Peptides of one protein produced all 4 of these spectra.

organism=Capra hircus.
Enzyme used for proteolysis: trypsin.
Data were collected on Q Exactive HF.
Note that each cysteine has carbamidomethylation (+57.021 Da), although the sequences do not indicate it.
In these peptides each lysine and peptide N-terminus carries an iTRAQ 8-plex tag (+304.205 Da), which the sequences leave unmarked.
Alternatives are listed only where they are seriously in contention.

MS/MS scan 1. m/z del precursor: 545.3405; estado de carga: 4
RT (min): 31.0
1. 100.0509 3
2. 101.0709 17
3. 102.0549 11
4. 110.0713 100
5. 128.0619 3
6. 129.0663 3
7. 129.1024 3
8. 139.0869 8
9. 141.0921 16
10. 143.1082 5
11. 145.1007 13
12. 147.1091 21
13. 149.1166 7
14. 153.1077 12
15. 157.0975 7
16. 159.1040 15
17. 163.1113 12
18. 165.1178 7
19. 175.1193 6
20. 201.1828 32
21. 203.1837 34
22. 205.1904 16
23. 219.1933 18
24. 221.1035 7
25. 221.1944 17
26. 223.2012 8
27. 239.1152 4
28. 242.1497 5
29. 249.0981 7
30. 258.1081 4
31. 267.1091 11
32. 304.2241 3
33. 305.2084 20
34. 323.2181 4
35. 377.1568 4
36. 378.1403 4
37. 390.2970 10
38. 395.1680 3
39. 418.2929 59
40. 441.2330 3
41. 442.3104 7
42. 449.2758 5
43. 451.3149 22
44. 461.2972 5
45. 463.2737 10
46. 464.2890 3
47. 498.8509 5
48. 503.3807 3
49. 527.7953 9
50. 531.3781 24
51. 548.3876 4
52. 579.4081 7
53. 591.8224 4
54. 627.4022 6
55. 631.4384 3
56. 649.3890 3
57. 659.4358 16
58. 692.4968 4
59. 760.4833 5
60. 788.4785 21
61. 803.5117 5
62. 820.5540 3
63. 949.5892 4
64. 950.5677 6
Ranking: {"ILQEHEQIKK": "99%"}
Peak annotations: {"101.0709": "imm. Q", "102.0549": "imm. E", "110.0713": "imm. H", "242.1497": "internal LQ", "249.0981": "internal EH-H2O", "258.1081": "internal QE", "267.1091": "internal EH", "305.2084": "whole tag", "377.1568": "internal QEH-H2O", "390.2970": "a1", "395.1680": "internal QEH", "418.2929": "b1", "442.3104": "y2²⁺", "451.3149": "y1", "463.2737": "b5²⁺", "464.2890": "y6³⁺", "498.8509": "y3²⁺", "503.3807": "a2", "527.7953": "b6²⁺", "531.3781": "b2", "591.8224": "b7²⁺", "627.4022": "y5²⁺", "631.4384": "a3", "659.4358": "b3", "760.4833": "a4", "788.4785": "b4"}

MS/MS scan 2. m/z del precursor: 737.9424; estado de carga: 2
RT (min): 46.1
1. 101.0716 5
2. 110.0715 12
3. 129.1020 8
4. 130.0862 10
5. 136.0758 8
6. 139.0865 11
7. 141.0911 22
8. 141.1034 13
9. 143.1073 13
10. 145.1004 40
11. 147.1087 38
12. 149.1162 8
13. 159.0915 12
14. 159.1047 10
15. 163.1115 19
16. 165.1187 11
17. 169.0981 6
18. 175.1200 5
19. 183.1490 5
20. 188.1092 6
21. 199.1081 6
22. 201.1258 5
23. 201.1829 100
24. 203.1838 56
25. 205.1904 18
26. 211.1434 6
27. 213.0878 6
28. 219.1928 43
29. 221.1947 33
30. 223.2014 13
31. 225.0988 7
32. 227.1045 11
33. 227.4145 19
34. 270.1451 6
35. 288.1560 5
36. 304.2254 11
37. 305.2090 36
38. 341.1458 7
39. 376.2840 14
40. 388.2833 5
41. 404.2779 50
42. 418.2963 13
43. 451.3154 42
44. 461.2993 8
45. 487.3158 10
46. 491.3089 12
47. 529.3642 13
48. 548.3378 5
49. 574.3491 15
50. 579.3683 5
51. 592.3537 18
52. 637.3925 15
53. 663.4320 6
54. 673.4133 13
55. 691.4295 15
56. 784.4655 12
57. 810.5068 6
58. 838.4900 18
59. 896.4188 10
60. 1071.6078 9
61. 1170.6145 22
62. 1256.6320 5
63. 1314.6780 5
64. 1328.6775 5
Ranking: {"VSTVFWK": "99%"}
Peak annotations: {"159.0915": "imm. W", "305.2090": "whole tag", "376.2840": "a1", "404.2779": "b1", "451.3154": "y1", "491.3089": "b2", "574.3491": "b3-H2O", "592.3537": "b3", "637.3925": "y2", "663.4320": "a4", "673.4133": "b4-H2O", "691.4295": "b4", "784.4655": "y3", "838.4900": "b5", "1071.6078": "y6"}

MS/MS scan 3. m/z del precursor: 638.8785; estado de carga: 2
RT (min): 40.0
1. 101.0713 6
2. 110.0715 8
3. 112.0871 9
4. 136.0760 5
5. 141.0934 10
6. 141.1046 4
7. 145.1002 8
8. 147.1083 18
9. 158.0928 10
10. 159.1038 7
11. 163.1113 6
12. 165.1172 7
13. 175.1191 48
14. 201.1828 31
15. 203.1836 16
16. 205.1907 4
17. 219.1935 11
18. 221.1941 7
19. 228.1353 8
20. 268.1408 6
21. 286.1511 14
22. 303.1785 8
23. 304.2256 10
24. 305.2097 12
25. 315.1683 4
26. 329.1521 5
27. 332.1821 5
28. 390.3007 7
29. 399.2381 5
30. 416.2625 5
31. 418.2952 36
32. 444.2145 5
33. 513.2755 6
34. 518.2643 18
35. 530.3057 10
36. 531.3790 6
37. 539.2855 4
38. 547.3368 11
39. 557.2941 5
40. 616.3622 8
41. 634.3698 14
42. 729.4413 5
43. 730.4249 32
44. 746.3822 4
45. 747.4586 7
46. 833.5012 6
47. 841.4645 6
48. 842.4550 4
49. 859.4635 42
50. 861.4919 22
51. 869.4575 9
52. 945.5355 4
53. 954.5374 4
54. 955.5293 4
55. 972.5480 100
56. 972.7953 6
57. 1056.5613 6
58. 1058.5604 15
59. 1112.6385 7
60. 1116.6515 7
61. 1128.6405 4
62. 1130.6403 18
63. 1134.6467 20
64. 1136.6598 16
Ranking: {"LESLNIQR": "99%"}
Peak annotations: {"101.0713": "imm. Q", "112.0871": "imm. R-NH3", "158.0928": "y1-NH3", "175.1191": "y1", "286.1511": "y2-NH3", "303.1785": "y2", "315.1683": "internal SLN", "390.3007": "a1", "399.2381": "y3-NH3", "416.2625": "y3", "418.2952": "b1", "513.2755": "y4-NH3", "530.3057": "y4", "547.3368": "b2", "616.3622": "b3-H2O", "634.3698": "b3", "729.4413": "b4-H2O", "730.4249": "y6", "747.4586": "b4", "833.5012": "a5", "841.4645": "y7-H2O", "859.4635": "y7", "861.4919": "b5"}

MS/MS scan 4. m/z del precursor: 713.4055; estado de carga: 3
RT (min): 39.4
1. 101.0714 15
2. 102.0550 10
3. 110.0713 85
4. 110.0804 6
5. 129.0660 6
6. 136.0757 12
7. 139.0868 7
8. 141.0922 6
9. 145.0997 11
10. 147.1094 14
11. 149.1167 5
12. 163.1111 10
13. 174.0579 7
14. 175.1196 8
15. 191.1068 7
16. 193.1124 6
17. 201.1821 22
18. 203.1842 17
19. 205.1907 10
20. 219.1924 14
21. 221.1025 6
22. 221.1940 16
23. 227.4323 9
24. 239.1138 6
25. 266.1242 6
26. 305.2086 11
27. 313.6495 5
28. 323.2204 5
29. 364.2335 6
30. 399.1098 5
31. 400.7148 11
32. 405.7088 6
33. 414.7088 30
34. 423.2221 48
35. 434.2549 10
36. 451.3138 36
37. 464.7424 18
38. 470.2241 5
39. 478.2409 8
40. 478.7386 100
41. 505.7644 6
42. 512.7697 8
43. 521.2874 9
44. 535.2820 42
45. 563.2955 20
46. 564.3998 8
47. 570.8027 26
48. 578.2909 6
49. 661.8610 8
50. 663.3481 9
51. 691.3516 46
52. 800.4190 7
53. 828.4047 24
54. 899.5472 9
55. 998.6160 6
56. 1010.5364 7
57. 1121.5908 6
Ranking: {"EEQHQLAVTAYLK": "99%"}
Peak annotations: {"101.0714": "imm. Q", "102.0550": "imm. E", "110.0713": "imm. H", "136.0757": "imm. Y", "266.1242": "internal QH", "305.2086": "whole tag", "364.2335": "y3²⁺", "405.7088": "b4-H2O²⁺", "414.7088": "b4²⁺", "434.2549": "b1", "451.3138": "y1", "470.2241": "b5-NH3²⁺", "478.7386": "b5²⁺", "535.2820": "b6²⁺", "563.2955": "b2", "564.3998": "y2", "570.8027": "b7²⁺", "661.8610": "b9-H2O²⁺", "691.3516": "b3", "800.4190": "a4", "828.4047": "b4", "899.5472": "y5", "998.6160": "y6"}

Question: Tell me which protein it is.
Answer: Eukaryotic translation initiation factor 3 subunit A (EIF3A, A0A452EWF9).

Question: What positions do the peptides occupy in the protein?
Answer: VSTVFWK (279-285), EEQHQLAVTAYLK (547-559), LESLNIQR (582-589), ILQEHEQIKK (624-633).

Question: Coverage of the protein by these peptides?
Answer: The peptides cover 38 of the 1368 residues, i.e. 3%.